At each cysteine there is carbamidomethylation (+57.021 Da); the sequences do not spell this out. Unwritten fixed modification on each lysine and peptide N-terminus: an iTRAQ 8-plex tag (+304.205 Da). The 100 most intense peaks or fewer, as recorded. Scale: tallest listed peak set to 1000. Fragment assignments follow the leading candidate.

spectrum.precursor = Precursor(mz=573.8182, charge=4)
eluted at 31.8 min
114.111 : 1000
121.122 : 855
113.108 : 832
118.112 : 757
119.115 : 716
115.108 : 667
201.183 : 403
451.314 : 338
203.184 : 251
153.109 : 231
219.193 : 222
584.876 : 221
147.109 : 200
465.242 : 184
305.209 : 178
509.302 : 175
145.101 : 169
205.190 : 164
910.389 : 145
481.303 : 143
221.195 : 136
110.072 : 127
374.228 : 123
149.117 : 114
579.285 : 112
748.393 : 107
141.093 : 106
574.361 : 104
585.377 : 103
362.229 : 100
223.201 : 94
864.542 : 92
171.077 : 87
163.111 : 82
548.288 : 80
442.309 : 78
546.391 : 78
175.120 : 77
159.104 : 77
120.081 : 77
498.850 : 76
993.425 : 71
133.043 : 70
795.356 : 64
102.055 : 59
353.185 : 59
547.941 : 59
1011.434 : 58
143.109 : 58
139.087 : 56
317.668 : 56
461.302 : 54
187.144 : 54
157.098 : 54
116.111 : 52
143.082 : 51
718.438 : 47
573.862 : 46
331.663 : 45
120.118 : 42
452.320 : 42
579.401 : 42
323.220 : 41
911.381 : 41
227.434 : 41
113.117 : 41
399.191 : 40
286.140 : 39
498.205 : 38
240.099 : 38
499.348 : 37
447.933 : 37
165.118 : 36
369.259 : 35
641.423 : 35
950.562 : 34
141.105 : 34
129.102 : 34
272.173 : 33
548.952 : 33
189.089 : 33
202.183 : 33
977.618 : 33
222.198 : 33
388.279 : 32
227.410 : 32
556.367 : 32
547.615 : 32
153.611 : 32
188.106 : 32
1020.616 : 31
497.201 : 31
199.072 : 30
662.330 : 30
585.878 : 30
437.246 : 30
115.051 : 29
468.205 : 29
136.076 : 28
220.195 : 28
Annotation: 451.314 (y1 +K) | 442.309 (y2²⁺ +K) | 498.850 (y3²⁺ +L) | 556.367 (y4²⁺ +D) | 584.876 (y5²⁺ +G) | 641.423 (y6²⁺ +I) | 465.242 (b1 +C) | 579.285 (b2 +N) | 795.356 (b4 +TD) | 910.389 (b5 +D) | 1011.434 (b6 +T) | 662.330 (b3-H2O) | 993.425 (b6-H2O) | 437.246 (a1) | 286.140 (int(IGD)) | 718.438 (int(GDLK)) | 133.043 (imm. C(cam)) | 113.108 (reporter ion) | 113.117 (reporter ion) | 114.111 (reporter ion) | 115.108 (reporter ion) | 116.111 (reporter ion) | 118.112 (reporter ion) | 119.115 (reporter ion) | 120.118 (reporter ion) | 121.122 (reporter ion) | 452.320 (y1 iso1) | 499.348 (y3²⁺ iso1) | 585.377 (y5²⁺ iso1) | 585.878 (y5²⁺ iso2)
Leading candidate: CNTDDTIGDLKK
Match probability: 0.99
Molecular formula: C76[13C]21H166N25[15N]3O32S; Calculated monoisotopic mass: 2291.2559 Da; Error: -5.3 ppm; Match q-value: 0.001

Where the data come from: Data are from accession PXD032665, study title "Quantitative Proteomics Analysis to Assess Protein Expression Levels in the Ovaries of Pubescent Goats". The biological source of the sample is Capra hircus. The sample: strain: Anhui white goat; material: ovary; itraq mix: prepubertal and pubertal ovaries. Digest: trypsin. Instrument = Q Exactive HF.